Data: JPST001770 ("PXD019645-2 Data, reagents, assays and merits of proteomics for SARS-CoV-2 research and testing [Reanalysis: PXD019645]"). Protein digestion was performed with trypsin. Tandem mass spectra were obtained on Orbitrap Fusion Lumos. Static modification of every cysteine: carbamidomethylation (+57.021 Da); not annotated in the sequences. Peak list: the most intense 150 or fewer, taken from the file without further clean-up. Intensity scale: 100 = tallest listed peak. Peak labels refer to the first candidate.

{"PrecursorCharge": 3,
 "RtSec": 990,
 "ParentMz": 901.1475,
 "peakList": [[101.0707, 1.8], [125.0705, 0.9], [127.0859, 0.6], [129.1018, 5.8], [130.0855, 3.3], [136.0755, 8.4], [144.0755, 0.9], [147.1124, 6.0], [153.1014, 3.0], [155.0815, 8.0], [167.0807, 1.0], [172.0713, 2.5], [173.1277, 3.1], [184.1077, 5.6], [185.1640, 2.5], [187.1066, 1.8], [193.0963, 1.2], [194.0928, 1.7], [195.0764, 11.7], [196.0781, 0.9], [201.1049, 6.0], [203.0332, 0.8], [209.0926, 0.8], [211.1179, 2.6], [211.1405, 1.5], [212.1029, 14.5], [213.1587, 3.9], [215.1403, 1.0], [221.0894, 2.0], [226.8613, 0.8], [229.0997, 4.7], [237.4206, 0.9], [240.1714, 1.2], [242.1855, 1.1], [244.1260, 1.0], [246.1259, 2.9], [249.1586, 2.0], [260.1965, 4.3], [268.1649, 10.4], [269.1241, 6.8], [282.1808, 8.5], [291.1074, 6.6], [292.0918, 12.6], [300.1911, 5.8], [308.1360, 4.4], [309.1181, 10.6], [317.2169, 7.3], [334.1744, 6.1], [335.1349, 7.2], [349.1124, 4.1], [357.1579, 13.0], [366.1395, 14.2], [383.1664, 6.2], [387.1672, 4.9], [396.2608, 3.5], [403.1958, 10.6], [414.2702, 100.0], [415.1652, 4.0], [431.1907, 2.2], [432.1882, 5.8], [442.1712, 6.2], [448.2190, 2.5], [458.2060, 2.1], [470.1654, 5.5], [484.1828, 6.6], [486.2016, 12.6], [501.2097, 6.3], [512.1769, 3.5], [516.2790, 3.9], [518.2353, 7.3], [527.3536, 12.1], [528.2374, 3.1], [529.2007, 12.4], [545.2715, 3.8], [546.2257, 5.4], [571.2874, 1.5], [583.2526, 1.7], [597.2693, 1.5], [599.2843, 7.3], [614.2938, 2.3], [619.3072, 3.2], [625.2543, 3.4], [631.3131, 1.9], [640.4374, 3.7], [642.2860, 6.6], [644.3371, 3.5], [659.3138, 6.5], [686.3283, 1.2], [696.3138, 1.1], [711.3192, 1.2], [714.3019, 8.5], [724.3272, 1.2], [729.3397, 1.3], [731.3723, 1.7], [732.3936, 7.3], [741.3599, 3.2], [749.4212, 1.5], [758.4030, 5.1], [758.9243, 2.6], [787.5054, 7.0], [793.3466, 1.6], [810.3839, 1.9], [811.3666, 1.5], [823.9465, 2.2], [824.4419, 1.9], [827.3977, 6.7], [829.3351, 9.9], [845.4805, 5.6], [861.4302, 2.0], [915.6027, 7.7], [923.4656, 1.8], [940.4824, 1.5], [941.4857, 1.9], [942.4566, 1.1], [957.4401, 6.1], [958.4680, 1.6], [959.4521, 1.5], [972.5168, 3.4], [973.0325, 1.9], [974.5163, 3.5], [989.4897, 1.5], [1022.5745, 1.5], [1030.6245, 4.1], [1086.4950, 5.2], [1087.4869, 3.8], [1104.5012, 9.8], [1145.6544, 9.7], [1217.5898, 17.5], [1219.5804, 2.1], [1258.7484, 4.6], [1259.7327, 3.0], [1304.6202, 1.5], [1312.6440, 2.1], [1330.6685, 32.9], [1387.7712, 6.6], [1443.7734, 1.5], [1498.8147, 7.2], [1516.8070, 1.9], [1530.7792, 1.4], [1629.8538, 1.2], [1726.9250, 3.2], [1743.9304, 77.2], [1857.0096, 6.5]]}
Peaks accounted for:
ion	m/z
imm. Q	101.0707
internal PG-CO	127.0859
y1-H2O	129.1018
y1-NH3	130.0855
imm. Y	136.0755
internal NG-CO	144.0755
y1	147.1124
internal PG	155.0815
internal NG	172.0713
a2	184.1077
internal LV-CO	185.1640
internal VS	187.1066
internal GY-CO	193.0963
b2-H2O	194.0928
b2-NH3	195.0764
b2-NH3 M+1	196.0781
internal PM-CO	201.1049
b2	212.1029
internal LV	213.1587
internal GY	221.0894
internal PM	229.0997
y2-H2O	242.1855
y2	260.1965
internal IPG	268.1649
internal PNG	269.1241
y3-NH3	300.1911
b3-H2O	308.1360
b3-NH3	309.1181
y3	317.2169
internal GYL	334.1744
internal NGY	335.1349
internal PMQ	357.1579
b4-NH3	366.1395
b4	383.1664
y4-H2O	396.2608
y4	414.2702
internal PNGY	432.1882
internal NGYL	448.2190
internal PMQE	486.2016
a5	518.2353
y5	527.3536
b5-NH3	529.2007
internal PNGYL	545.2715
b5	546.2257
internal PMQEL	599.2843
y6	640.4374
b6-NH3	642.2860
internal PNGYLV	644.3371
b6	659.3138
b7-NH3	741.3599
y13-H2O++	749.4212
y7	787.5054
y14++	823.9465
y14++ M+1	824.4419
b8-H2O	827.3977
y8	915.6027
b9-H2O	940.4824
y17++	972.5168
y9	1030.6245
y10	1145.6544
y11	1258.7484
y12	1387.7712
y13-NH3	1498.8147
y14-NH3	1629.8538
y15	1743.9304
y16	1857.0096
Candidate peptides:
1) NPNGYLVSIPMQELDDKFIIPGLK, probability 99%
Modified residues: none
Formula: C124H197N29O36S
Measured neutral mass: 2700.421 Da
Order not fixed by the main ion series: N1-P2, N3-G4, M11-Q12